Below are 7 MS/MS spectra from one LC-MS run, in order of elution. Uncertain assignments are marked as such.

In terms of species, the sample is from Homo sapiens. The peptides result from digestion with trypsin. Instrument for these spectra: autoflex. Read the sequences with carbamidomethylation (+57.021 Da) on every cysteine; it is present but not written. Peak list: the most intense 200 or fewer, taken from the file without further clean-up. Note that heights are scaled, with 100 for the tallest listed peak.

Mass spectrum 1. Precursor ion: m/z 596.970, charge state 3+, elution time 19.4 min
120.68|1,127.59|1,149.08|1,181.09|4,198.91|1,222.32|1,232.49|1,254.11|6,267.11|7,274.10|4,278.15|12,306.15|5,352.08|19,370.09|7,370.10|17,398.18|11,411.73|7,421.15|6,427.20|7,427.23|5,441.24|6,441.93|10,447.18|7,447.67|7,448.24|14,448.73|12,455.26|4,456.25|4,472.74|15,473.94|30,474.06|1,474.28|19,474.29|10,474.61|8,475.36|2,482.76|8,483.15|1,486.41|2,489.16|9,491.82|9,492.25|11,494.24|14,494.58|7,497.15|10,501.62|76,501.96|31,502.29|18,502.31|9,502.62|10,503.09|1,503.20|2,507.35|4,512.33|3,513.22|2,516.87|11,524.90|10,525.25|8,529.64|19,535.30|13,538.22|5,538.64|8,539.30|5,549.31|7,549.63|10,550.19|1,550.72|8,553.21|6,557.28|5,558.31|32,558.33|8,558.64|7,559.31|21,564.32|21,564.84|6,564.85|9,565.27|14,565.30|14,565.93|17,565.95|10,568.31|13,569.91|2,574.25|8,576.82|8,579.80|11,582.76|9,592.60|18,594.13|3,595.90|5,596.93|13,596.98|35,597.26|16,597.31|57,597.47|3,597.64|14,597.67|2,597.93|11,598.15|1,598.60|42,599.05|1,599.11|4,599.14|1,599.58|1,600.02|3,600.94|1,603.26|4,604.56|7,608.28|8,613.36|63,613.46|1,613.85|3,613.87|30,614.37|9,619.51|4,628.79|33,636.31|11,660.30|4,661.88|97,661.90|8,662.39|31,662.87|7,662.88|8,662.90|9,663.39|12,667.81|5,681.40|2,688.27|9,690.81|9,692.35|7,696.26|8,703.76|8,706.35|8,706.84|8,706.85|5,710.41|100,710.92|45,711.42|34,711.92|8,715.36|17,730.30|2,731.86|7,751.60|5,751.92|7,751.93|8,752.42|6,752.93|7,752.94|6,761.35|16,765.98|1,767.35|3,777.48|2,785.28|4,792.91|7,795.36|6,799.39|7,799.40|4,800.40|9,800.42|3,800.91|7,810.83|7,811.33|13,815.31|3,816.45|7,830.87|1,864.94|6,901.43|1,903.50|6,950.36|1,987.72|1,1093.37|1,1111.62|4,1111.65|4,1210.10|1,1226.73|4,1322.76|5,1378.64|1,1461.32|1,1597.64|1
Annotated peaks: 681.40 -> y6 | 564.84 -> y10(2+) | 613.36 -> y11(2+) | 1322.76 -> y12 | 661.88 -> y12(2+) | 710.41 -> y13(2+) | 473.94 -> y13(3+) | 370.10 -> b3 | 1111.62 -> y10-NH3 | 751.93 -> y14-H3PO4(2+) | 352.08 -> b3-H2O | 564.32 -> prec-H3PO4(3+) | 596.98 -> prec(3+) | 474.28 -> y13(3+)+i | 474.61 -> y13(3+)+2i | 597.31 -> prec(3+)+i | 597.64 -> prec(3+)+2i | 662.39 -> y12(2+)+i | 662.88 -> y12(2+)+2i | 710.92 -> y13(2+)+i | 711.42 -> y13(2+)+2i | 711.92 -> y13(2+)+3i
Peptide call: STT[Phospho]PPPPPPRPPSRPK
Chance of being right: 65%
Alternative assignments: S[Phospho]TTPPPPPPRPPSRPK (20%); another sequence or form (15%)
The site of the modification is ambiguous.
Neutral mass: 1787.888 Da

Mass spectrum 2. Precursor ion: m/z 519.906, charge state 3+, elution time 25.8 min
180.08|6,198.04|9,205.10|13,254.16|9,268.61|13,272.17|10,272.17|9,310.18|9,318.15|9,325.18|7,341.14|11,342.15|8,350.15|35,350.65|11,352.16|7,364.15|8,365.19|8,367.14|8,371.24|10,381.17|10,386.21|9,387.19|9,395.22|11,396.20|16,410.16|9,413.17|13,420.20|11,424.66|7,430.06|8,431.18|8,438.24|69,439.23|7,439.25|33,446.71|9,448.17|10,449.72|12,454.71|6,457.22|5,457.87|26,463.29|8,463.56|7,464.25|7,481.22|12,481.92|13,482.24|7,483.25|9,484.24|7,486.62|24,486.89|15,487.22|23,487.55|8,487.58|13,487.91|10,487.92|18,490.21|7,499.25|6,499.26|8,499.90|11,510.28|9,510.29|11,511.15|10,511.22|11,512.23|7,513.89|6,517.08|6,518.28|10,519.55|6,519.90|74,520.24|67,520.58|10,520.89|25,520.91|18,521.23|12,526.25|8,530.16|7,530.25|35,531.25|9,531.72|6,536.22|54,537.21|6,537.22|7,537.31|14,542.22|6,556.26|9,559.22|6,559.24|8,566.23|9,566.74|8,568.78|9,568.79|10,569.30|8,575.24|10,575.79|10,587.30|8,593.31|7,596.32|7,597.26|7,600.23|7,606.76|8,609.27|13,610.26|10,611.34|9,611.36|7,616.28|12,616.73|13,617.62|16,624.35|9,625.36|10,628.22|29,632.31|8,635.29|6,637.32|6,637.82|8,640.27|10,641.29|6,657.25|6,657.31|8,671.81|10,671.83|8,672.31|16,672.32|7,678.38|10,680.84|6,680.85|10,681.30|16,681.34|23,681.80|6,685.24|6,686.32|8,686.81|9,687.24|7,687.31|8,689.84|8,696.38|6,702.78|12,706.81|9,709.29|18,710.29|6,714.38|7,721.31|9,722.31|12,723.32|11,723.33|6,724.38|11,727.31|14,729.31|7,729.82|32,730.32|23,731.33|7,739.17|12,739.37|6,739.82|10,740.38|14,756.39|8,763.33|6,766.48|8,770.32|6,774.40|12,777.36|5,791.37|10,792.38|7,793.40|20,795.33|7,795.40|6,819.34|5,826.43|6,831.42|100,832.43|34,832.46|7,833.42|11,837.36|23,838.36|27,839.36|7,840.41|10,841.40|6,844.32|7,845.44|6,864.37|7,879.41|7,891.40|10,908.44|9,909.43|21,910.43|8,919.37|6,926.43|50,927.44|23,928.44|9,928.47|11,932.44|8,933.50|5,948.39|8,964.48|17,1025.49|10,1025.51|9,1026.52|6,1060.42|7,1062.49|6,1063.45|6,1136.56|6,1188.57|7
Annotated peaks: 310.18 -> y2 | 510.29 -> y4 | 611.34 -> y5 | 774.40 -> y6 | 831.42 -> y7 | 686.32 -> y11(2+) | 457.87 -> y11(3+) | 729.82 -> y12(2+) | 628.22 -> b5 | 364.15 -> b6(2+) | 756.39 -> y6-H2O | 1136.56 -> y10-H3PO4 | 568.79 -> y10-H3PO4(2+) | 609.27 -> y10-NH3(2+) | 637.32 -> y11-H3PO4(2+) | 680.84 -> y12-H3PO4(2+) | 721.31 -> y12-NH3(2+) | 530.25 -> b5-H3PO4 | 709.29 -> b6-H2O | 575.79 -> b11-H3PO4(2+) | 657.31 -> b12-H3PO4(2+) | 600.23 -> a5 | 513.89 -> prec-H2O(3+) | 519.90 -> prec(3+) | 520.24 -> prec(3+)+i | 520.58 -> prec(3+)+2i | 520.91 -> prec(3+)+3i | 531.25 -> b5-H3PO4+i | 637.82 -> y11-H3PO4(2+)+i | 686.81 -> y11(2+)+i | 687.31 -> y11(2+)+2i | 710.29 -> b6-H2O+i | 730.32 -> y12(2+)+i
Peptide call: VSHS[Phospho]HVGYTLSYK
Chance of being right: 80%
Alternative assignments: VS[Phospho]HSHVGYTLSYK (15%)
The site of the modification is ambiguous.
Neutral mass: 1556.696 Da

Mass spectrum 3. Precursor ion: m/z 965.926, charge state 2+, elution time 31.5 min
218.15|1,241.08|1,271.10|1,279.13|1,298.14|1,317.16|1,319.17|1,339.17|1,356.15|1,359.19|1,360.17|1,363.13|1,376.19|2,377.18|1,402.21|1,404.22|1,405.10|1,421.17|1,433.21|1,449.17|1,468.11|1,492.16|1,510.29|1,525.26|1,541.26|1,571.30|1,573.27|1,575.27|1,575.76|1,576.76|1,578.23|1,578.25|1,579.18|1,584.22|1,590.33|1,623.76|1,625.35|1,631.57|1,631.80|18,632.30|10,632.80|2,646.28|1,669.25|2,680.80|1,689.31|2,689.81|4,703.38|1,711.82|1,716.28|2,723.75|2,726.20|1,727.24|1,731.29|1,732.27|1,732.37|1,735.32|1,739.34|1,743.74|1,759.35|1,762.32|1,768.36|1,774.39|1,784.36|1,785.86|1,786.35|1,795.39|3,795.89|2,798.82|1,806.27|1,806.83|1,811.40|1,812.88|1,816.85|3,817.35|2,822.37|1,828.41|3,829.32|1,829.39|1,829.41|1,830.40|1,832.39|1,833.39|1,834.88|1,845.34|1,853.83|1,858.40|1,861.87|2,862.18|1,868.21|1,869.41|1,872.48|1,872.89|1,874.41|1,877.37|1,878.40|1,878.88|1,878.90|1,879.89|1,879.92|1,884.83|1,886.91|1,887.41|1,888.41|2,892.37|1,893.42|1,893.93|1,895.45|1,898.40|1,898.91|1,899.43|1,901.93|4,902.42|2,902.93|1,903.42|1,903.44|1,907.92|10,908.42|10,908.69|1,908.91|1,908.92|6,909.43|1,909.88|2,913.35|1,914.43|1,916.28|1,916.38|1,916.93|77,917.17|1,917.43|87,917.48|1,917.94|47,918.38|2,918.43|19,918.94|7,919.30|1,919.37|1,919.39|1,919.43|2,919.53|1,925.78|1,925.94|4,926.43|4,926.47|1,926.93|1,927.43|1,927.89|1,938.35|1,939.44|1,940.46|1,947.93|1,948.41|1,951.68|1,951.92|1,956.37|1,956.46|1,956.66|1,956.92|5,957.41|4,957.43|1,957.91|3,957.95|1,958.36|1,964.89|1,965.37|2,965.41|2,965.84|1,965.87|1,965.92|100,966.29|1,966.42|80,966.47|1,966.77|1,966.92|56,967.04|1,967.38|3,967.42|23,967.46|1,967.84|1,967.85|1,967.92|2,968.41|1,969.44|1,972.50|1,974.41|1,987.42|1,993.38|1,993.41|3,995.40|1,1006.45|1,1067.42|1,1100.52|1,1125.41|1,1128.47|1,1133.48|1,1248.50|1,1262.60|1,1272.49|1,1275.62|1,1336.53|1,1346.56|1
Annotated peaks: 319.17 -> y3 | 376.19 -> y4 | 735.32 -> y7 | 993.41 -> y9 | 575.27 -> y10(2+) | 1262.60 -> y11 | 631.80 -> y11(2+) | 689.31 -> y12(2+) | 795.39 -> y14(2+) | 669.25 -> b6 | 806.83 -> b14(2+) | 878.88 -> b16(2+) | 680.80 -> y12-NH3(2+) | 830.40 -> y15-NH3(2+) | 786.35 -> b15-H3PO4(2+) | 916.93 -> prec-H3PO4(2+) | 956.92 -> prec-H2O(2+) | 965.92 -> prec(2+) | 632.30 -> y11(2+)+i | 795.89 -> y14(2+)+i | 917.43 -> prec-H3PO4(2+)+i | 917.94 -> prec-H3PO4(2+)+2i | 918.43 -> prec-H3PO4(2+)+3i | 957.41 -> prec-H2O(2+)+i | 957.91 -> prec-H2O(2+)+2i | 966.42 -> prec(2+)+i | 966.92 -> prec(2+)+2i | 967.42 -> prec(2+)+3i
Peptide call: S[Phospho]SSLVDIREEETEGGSR
Chance of being right: 70%
Alternative assignments: SSS[Phospho]LVDIREEETEGGSR (20%)
The site of the modification is ambiguous.
Neutral mass: 1929.837 Da

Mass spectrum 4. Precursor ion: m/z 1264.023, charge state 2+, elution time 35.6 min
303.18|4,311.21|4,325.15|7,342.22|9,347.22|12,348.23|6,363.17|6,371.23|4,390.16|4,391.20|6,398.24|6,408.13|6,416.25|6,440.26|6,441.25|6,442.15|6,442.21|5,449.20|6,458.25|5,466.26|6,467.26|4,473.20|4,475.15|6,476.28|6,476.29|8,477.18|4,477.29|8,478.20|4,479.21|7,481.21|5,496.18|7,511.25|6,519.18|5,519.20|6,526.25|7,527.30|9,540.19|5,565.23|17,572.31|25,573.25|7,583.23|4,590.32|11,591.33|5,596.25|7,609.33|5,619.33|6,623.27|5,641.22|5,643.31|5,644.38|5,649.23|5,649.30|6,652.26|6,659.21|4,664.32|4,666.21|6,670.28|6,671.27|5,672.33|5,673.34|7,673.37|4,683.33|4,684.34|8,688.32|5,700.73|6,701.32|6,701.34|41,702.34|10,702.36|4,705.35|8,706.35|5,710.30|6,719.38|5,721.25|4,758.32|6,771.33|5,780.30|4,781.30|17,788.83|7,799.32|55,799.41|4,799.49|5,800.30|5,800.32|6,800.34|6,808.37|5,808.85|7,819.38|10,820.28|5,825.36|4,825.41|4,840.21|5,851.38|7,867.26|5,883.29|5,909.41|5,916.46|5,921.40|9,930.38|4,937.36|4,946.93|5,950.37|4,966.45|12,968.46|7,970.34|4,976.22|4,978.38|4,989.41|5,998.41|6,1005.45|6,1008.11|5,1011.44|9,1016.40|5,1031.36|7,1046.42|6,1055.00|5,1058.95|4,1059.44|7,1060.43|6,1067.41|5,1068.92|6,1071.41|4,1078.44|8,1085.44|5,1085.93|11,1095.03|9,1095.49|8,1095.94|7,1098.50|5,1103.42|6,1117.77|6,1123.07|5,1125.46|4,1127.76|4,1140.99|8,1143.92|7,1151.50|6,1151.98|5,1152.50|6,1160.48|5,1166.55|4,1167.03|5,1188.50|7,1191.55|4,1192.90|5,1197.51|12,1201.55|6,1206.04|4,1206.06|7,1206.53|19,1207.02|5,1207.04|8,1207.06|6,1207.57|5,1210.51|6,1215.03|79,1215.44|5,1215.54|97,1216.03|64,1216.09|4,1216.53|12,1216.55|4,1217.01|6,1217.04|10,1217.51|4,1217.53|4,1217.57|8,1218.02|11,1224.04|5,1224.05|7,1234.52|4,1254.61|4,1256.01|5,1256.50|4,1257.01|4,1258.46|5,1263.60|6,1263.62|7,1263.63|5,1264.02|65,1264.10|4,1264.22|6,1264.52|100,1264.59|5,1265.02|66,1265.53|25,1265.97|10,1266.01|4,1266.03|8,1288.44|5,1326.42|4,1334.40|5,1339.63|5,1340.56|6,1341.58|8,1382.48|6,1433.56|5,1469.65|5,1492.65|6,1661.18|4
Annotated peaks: 347.22 -> y3 | 590.32 -> y5 | 705.35 -> y6 | 819.38 -> y7 | 966.45 -> y8 | 1095.49 -> y9 | 1210.51 -> y10 | 416.25 -> b4 | 670.28 -> b6 | 799.32 -> b7 | 1059.44 -> b9 | 1188.50 -> b10 | 781.30 -> b13(2+) | 458.25 -> y4-NH3 | 688.32 -> y6-NH3 | 311.21 -> b3-H2O | 398.24 -> b4-H2O | 572.31 -> b6-H3PO4 | 652.26 -> b6-H2O | 701.34 -> b7-H3PO4 | 1085.44 -> b19-H3PO4(2+) | 1215.03 -> prec-H3PO4(2+) | 1264.02 -> prec(2+) | 519.20 -> internal EPYE | 348.23 -> y3+i | 702.34 -> b7-H3PO4+i | 706.35 -> y6+i | 1085.93 -> b19-H3PO4(2+)+i | 1215.54 -> prec-H3PO4(2+)+i | 1216.03 -> prec-H3PO4(2+)+2i | 1216.53 -> prec-H3PO4(2+)+3i | 1264.52 -> prec(2+)+i | 1265.02 -> prec(2+)+2i | 1265.53 -> prec(2+)+3i
Peptide call: KLSSSS[Phospho]EPYEEDEFNDDQSIK
Chance of being right: 55%
Alternative assignments: KLSSS[Phospho]SEPYEEDEFNDDQSIK (20%); KLS[Phospho]SSSEPYEEDEFNDDQSIK (10%); KLSS[Phospho]SSEPYEEDEFNDDQSIK (10%)
The site of the modification is ambiguous.
Neutral mass: 2526.031 Da

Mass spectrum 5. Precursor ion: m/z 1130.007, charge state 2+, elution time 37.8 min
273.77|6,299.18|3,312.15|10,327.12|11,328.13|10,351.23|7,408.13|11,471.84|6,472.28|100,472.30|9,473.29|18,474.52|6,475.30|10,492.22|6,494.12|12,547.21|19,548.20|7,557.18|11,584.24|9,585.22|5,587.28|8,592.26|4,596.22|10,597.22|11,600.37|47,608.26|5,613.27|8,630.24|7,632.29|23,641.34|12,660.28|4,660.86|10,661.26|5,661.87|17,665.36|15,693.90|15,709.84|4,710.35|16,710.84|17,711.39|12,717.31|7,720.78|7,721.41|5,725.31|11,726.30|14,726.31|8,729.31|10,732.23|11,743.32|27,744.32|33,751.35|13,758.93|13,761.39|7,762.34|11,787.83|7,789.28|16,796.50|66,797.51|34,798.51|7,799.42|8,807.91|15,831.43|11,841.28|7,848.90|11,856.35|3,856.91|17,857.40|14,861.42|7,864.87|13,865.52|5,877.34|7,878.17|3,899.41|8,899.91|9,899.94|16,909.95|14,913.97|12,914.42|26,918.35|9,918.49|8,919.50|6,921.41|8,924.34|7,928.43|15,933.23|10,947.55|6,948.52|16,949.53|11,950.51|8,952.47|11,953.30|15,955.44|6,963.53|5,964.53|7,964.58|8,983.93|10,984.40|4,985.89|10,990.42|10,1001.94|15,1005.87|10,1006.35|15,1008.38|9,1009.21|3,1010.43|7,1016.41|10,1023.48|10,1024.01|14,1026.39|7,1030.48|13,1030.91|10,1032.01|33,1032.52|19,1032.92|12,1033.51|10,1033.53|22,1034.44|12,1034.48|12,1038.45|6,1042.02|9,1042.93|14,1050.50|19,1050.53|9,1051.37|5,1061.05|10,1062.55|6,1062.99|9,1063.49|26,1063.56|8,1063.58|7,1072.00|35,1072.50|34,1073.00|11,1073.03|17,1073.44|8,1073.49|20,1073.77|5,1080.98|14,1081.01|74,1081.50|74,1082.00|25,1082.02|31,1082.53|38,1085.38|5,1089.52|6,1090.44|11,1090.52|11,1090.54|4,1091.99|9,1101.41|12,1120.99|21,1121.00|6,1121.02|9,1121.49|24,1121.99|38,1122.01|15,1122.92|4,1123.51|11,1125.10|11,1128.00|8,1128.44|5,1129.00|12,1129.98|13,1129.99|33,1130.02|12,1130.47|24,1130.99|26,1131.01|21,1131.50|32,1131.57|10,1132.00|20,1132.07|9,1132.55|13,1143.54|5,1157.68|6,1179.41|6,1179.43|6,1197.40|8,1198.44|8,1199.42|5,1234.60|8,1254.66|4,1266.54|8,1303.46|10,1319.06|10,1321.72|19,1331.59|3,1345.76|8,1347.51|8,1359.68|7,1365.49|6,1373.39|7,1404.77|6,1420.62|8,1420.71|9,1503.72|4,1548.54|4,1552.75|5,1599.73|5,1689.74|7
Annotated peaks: 472.28 -> y4 | 600.37 -> y5 | 796.50 -> y7 | 1062.55 -> y9 | 1234.60 -> y11 | 709.84 -> y13(2+) | 1599.73 -> y14 | 856.91 -> y15(2+) | 914.42 -> y16(2+) | 547.21 -> b5 | 660.28 -> b6 | 841.28 -> b7 | 1197.40 -> b11 | 1042.93 -> b19(2+) | 865.52 -> y8-H3PO4 | 964.58 -> y9-H3PO4 | 660.86 -> y13-H3PO4(2+) | 807.91 -> y15-H3PO4(2+) | 952.47 -> y18-H3PO4(2+) | 327.12 -> b3-H2O | 743.32 -> b7-H3PO4 | 1179.41 -> b11-H2O | 1365.49 -> b13-H3PO4 | 1689.74 -> b16-H3PO4 | 990.42 -> b18-H2O(2+) | 1034.44 -> b19-NH3(2+) | 1081.01 -> prec-H3PO4(2+) | 1120.99 -> prec-H2O(2+) | 1129.99 -> prec(2+) | 492.22 -> internal S[Phospho]PVK | 473.29 -> y4+i | 797.51 -> y7+i | 798.51 -> y7+2i | 1063.56 -> y9+i | 1081.50 -> prec-H3PO4(2+)+i | 1082.00 -> prec-H3PO4(2+)+2i | 1121.49 -> prec-H2O(2+)+i | 1121.99 -> prec-H2O(2+)+2i
Peptide call: EQSSDLT[Phospho]PSGDVS[Phospho]PVKPLSR
Chance of being right: 65%
Alternative assignments: EQSS[Phospho]DLTPSGDVS[Phospho]PVKPLSR (10%); EQSSDLTPS[Phospho]GDVS[Phospho]PVKPLSR (10%); another sequence or form (15%)
The site of the modification is ambiguous.
Neutral mass: 2257.999 Da

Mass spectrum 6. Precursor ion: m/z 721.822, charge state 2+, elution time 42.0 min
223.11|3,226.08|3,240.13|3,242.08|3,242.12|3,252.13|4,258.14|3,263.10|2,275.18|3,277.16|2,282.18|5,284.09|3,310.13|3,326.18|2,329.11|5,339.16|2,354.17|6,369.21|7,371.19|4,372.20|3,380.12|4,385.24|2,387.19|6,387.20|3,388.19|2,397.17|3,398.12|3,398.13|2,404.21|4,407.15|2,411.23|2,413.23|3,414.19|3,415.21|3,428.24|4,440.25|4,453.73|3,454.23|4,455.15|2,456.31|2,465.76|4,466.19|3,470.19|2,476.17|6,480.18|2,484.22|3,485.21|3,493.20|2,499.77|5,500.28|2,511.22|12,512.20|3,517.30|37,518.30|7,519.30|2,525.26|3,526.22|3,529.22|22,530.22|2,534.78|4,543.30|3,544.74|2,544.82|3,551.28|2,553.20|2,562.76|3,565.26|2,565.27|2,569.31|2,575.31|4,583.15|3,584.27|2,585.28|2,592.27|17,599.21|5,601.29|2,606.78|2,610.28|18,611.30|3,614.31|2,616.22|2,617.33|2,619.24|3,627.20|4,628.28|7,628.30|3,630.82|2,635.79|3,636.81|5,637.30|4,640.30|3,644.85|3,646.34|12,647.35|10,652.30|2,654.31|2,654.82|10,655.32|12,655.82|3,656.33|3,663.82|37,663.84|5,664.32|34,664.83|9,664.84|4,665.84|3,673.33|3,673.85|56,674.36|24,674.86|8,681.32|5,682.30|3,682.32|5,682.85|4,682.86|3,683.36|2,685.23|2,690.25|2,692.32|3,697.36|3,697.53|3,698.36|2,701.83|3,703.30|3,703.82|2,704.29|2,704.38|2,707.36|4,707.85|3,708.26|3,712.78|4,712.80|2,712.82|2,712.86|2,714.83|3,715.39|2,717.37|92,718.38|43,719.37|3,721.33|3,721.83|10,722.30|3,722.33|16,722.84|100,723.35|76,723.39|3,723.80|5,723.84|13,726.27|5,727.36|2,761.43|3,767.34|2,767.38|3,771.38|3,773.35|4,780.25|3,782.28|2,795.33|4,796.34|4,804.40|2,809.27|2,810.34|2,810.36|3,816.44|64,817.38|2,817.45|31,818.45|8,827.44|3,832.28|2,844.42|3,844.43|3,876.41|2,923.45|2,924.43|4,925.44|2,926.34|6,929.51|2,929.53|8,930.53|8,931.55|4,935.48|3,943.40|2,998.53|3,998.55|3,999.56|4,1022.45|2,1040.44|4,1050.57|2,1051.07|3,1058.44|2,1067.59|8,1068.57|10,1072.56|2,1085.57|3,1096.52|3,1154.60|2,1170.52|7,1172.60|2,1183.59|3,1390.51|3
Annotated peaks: 404.21 -> y3 | 517.30 -> y4 | 646.34 -> y5 | 717.37 -> y6 | 816.44 -> y7 | 929.53 -> y8 | 1096.52 -> y9 | 592.27 -> y10(2+) | 635.79 -> y11(2+) | 627.20 -> b6 | 726.27 -> b7 | 926.34 -> b9 | 258.14 -> y2-H2O | 387.19 -> y3-NH3 | 998.55 -> y9-H3PO4 | 499.77 -> y9-H3PO4(2+) | 1085.57 -> y10-H3PO4 | 543.30 -> y10-H3PO4(2+) | 1172.60 -> y11-H3PO4 | 242.08 -> b3-H2O | 329.11 -> b4-H2O | 529.22 -> b6-H3PO4 | 628.28 -> b7-H3PO4 | 708.26 -> b7-H2O | 599.21 -> a6 | 712.82 -> prec-H2O(2+) | 371.19 -> internal ELQ | 455.15 -> internal SSS[Phospho]L | 388.19 -> y3-NH3+i | 518.30 -> y4+i | 519.30 -> y4+2i | 718.38 -> y6+i | 817.45 -> y7+i | 818.45 -> y7+2i
Peptide call: GDSSS[Phospho]LVAELQEK
Chance of being right: 80%
Alternative assignments: GDSS[Phospho]SLVAELQEK (15%)
The site of the modification is ambiguous.
Neutral mass: 1441.629 Da

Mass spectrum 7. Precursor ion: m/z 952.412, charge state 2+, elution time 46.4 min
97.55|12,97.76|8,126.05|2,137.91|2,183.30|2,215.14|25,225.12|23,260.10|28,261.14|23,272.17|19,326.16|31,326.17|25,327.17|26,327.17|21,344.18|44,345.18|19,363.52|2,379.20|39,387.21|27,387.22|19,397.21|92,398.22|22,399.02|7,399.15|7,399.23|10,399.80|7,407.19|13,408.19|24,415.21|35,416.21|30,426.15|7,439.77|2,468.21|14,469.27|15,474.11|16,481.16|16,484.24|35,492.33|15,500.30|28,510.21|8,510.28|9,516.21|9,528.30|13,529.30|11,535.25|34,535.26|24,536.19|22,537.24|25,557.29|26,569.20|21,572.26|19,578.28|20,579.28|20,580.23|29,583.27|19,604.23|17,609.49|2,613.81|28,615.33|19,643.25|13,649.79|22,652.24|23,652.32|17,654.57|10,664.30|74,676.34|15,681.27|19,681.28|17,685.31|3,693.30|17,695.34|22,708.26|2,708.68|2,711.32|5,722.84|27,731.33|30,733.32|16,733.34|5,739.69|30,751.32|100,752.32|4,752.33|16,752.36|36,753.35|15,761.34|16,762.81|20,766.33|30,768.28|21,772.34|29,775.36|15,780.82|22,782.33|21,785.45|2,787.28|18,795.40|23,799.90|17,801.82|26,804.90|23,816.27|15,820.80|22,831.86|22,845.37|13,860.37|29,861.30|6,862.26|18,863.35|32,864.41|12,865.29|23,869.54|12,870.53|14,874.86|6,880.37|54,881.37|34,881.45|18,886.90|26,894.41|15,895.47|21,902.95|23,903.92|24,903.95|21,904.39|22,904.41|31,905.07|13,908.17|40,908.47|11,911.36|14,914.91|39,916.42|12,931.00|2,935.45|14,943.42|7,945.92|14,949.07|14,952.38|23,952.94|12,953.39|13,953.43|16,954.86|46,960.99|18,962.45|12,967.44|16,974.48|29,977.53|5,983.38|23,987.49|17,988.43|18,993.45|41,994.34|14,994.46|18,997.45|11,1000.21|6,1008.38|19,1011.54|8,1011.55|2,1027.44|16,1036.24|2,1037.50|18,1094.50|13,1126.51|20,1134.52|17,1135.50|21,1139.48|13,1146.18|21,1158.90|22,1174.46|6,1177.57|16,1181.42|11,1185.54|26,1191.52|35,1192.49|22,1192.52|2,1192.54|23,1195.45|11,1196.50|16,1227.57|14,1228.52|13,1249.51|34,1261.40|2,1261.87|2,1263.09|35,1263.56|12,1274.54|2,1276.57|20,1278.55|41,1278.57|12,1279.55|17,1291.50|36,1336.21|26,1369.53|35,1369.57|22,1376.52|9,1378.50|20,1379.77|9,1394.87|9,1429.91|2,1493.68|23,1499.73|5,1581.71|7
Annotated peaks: 407.19 -> y3 | 535.25 -> y4 | 664.30 -> y5 | 751.32 -> y6 | 880.37 -> y7 | 993.45 -> y8 | 1376.52 -> y11 | 780.82 -> y13(2+) | 344.18 -> b3 | 415.21 -> b4 | 528.30 -> b5 | 615.33 -> b6 | 782.33 -> b7 | 911.36 -> b8 | 1369.57 -> b12 | 863.35 -> y7-NH3 | 1191.52 -> y10-H3PO4 | 1278.55 -> y11-H3PO4 | 225.12 -> b2-H2O | 326.17 -> b3-H2O | 397.21 -> b4-H2O | 1135.50 -> b10-H2O | 215.14 -> a2 | 387.22 -> a4 | 500.30 -> a5 | 345.18 -> b3+i | 752.33 -> y6+i | 881.37 -> y7+i | 994.46 -> y8+i | 1192.52 -> y10-H3PO4+i | 1279.55 -> y11-H3PO4+i
Peptide call: EITALSS[Phospho]EIESEQEMK
Chance of being right: 90%
Alternative assignments: EITALS[Phospho]SEIESEQEMK (10%)
The site of the modification is ambiguous.
Bonds covered: 11 of 15
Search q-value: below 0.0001
Neutral mass: 1902.809 Da
Residues the ladder does not order: E1-T3, E14-K16